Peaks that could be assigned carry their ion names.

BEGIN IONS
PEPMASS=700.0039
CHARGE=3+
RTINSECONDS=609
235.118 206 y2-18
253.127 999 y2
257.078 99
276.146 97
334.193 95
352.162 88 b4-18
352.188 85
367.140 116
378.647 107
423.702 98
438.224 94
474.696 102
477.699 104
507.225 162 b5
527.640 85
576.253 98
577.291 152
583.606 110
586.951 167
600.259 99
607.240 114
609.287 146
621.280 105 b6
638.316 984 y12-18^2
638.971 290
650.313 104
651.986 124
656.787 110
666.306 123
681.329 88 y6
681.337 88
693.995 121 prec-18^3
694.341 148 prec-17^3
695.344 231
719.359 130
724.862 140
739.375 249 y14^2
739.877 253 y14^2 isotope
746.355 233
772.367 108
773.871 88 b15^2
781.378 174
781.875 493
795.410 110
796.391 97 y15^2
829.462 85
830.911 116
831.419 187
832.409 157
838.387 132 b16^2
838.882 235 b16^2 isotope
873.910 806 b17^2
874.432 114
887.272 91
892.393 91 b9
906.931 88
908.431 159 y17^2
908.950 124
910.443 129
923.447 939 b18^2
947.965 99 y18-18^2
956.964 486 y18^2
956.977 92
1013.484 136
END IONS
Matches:
- GQPSHNPSSRVVNGEEAVPH 0.99
Mods: none | Elemental formula: C87H136N30O31 | Calculated mass: 2096.9988 Da | Share of listed intensity explained: 53% | Bond coverage: 10 of 19 | Precursor neutral mass: 2096.990 Da

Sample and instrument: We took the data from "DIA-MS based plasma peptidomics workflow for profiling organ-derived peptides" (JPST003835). The origin of the sample is Mus musculus. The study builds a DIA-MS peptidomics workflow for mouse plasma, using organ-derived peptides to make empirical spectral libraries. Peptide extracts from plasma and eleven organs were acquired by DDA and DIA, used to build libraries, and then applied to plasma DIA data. Experimental condition: material: pancreas; extract: endogenous peptide extract. The workflow contained no protease digestion step. Mass spectrometer used: timsTOF HT.